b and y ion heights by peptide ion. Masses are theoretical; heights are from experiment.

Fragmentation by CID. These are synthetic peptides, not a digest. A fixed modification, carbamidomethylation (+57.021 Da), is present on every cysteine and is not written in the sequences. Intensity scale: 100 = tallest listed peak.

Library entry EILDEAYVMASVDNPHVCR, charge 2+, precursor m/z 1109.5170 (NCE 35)
    335.150: 6 y2
    356.218: 4 b3
    434.218: 8 y3
    542.254: 8 y9^2
    571.277: 6 y4
    577.772: 4 y10^2
    600.288: 4 b5
    643.292: 4 y11^2
    668.330: 70 y5
    671.325: 9 b6
    692.827: 2 y12^2
    774.358: 8 y13^2
    782.373: 68 y6
    809.877: 8 y14^2
    834.388: 19 b7
    874.398: 23 y15^2
    892.912: 8 b16^2
    897.400: 74 y7
    931.912: 4 y16^2
    933.456: 32 b8
    942.446: 6 b17^2
    988.454: 21 y17^2
    996.468: 34 y8
    1022.461: 13 b18^2
    1044.996: 53 y18^2
    1064.497: 32 b9
    1083.500: 81 y9
    1135.534: 13 b10
    1154.537: 60 y10
    1222.566: 8 b11
    1285.578: 100 y11
    1321.634: 2 b12
    1384.646: 51 y12
    1436.661: 9 b13
    1547.709: 26 y13
    1550.704: 6 b14
    1618.746: 13 y14
    1784.816: 6 b16
    1883.884: 15 b17

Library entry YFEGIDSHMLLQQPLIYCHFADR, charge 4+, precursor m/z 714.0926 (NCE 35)
    311.139: 6 b2
    431.213: 1 y10^3
    440.182: 2 b3
    484.706: 2 y7^2
    554.280: 2 y13^3
    597.268: 3 b10^2
    610.287: 1 b5
    646.316: 20 y10^2
    653.810: 2 b11^2
    748.694: 9 y18^3
    774.375: 5 y12^2
    781.869: 6 b13^2
    782.706: 1 b19^3
    786.389: 3 y19^3
    805.341: 37 y6
    830.917: 5 y13^2
    831.729: 4 b20^3
    848.411: 100 y21^3
    887.459: 3 y14^2
    897.433: 12 y22^3
    952.979: 3 y15^2
    968.404: 1 y7
    1193.530: 2 b10
    1194.572: 1 y9
    1306.614: 1 b11

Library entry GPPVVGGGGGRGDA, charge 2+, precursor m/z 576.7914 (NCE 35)
    252.134: 5 b3
    323.649: 10 y8^2
    351.203: 16 b4
    352.160: 3 y9^2
    401.694: 1 y10^2
    418.204: 2 y4
    446.243: 6 b11^2
    450.271: 55 b5
    451.228: 13 y11^2
    474.754: 7 b12^2
    475.226: 6 y5
    499.754: 18 y12^2
    507.293: 23 b6
    532.247: 31 y6
    548.281: 15 y13^2
    564.314: 12 b7
    589.269: 9 y7
    621.336: 4 b8
    646.290: 27 y8
    678.357: 4 b9
    703.312: 100 y9
    735.378: 5 b10
    802.380: 43 y10
    891.480: 5 b11
    901.449: 6 y11
    948.501: 4 b12
    998.501: 28 y12

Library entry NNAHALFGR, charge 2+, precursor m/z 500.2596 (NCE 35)
    175.119: 6 y1
    229.093: 11 b2
    232.140: 5 y2
    282.169: 6 y5^2
    300.130: 11 b3
    350.698: 20 y6^2
    379.209: 12 y3
    384.693: 4 b7^2
    386.217: 17 y7^2
    413.204: 9 b8^2
    437.189: 21 b4
    443.238: 12 y8^2
    492.293: 100 y4
    508.226: 3 b5
    563.330: 33 y5
    621.310: 6 b6
    700.389: 46 y6
    768.379: 5 b7
    771.426: 20 y7
    825.400: 4 b8

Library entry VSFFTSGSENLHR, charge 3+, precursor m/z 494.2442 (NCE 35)
    187.108: 13 b2
    312.178: 1 y2
    334.176: 1 b3
    450.220: 5 y8^2
    481.245: 2 b4
    500.744: 11 y9^2
    574.278: 25 y10^2
    647.812: 100 y11^2
    668.347: 1 y5
    691.328: 61 y12^2

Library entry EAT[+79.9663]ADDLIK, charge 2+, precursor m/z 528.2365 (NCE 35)
    201.087: 5 b2
    244.658: 1 y4^2
    260.197: 27 y2
    337.690: 49 y6^2
    373.281: 12 y3
    382.101: 6 b3
    428.197: 8 y7^2
    453.138: 5 b4
    463.715: 3 y8^2
    488.308: 35 y4
    568.165: 3 b5
    603.335: 100 y5
    674.372: 28 y6
    683.192: 3 b6
    855.386: 10 y7
    909.360: 2 b8

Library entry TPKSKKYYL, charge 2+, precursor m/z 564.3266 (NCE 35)
    199.108: 1 b2
    295.165: 4 y2
    327.203: 7 b3
    401.229: 3 y6^2
    414.235: 2 b4
    417.248: 2 b7^2
    458.229: 4 y3
    465.276: 33 y7^2
    498.779: 48 b8^2
    513.803: 12 y8^2
    542.330: 100 b5
    586.324: 3 y4
    670.425: 5 b6
    714.419: 3 y5
    801.451: 14 y6
    833.488: 4 b7
    929.545: 4 y7
    996.551: 1 b8